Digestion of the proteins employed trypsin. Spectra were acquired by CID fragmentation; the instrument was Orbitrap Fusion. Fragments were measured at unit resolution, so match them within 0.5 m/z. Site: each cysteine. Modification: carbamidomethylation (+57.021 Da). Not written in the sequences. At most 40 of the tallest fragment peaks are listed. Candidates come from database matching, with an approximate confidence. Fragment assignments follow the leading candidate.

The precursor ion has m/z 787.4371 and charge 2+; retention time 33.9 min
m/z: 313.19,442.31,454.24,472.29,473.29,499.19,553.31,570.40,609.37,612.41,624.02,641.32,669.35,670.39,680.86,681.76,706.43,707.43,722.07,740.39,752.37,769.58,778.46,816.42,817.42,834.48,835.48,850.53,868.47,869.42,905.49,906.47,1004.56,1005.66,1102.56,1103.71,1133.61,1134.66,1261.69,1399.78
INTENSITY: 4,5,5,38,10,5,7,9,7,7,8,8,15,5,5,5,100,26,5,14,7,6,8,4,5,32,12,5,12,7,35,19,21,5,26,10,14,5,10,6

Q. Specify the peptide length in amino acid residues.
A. Length: 15 residues.

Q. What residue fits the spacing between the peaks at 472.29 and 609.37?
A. Delta = 137.08; match: histidine (H) (residue mass 137.06).

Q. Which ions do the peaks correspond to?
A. 472.29 is y4, 609.37 is y5 +H, 706.43 is y6 +P, 834.48 is y7 +Q, 905.49 is y8 +A, 1004.56 is y9 +V, 1133.61 is y10 +E, 1261.69 is y11 +Q, 680.86 is y12(2+) +V, 752.37 is y14(2+) +AA, 313.19 is b4, 570.40 is b6 +QE, 669.35 is b7 +V, 740.39 is b8 +A, 868.47 is b9 +Q, 1102.56 is b11 +PH, 1399.78 is b14 +PSI, 454.24 is y4-H2O, 816.42 is y7-H2O, 817.42 is y7-NH3, 553.31 is b6-NH3, 850.53 is b9-H2O, 641.32 is a7, 778.46 is parent-H2O(2+), 473.29 is y4 M+1, 670.39 is b7 M+1, 707.43 is y6 M+1, 835.48 is y7 M+1, 869.42 is b9 M+1, 906.47 is y8 M+1, 1005.66 is y9 M+1, 1103.71 is b11 M+1, 1134.66 is y10 M+1

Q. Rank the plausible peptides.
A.
- AAAVQEVAQPHPSIR 0.99

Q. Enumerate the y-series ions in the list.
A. y4, y5, y6, y7, y8, y9, y10, y11, y12 and y14.